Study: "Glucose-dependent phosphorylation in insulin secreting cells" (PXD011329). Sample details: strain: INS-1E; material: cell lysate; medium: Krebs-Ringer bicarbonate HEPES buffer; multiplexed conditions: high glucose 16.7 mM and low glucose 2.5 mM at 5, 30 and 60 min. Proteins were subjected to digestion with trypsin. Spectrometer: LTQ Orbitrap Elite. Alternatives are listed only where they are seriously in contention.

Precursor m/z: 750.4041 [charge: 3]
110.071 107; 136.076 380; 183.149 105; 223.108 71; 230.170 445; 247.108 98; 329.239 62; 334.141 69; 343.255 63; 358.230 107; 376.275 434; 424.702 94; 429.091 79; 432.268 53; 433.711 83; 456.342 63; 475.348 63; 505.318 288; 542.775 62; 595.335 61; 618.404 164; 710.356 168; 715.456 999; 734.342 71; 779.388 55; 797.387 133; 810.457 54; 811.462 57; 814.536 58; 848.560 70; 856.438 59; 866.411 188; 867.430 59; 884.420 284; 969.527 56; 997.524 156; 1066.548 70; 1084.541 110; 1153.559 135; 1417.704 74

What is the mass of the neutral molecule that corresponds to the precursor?
The m/z less the proton mass (1.00728), all multiplied by 3, is 2248.190 Da.

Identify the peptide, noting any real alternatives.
{"[TMT6plex]-TTYDSSLSSYTVPLEK[TMT6plex]": "almost certain"}

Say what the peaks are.
136.08: Imm-Y, 230.17: tag ion, 358.23: y4++, 376.28: y1, 432.27: b2, 505.32: y2, 595.34: b3, 618.40: y3, 710.36: b4, 715.46: y4, 797.39: b5, 866.41: b6-H2O, 884.42: b6, 1084.54: b8, 1153.56: b9-H2O

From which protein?
Ataxin 2-like (Atxn2l, A0A0G2JYE0), residues 266 to 281 (shared; other genes: 1).

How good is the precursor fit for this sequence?
A theoretical m/z of 750.4033 puts the error at +1.1 ppm.

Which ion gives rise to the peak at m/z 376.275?
The peak at m/z 376.275 is the ion y1, which here means the last residue (K), charge 1+.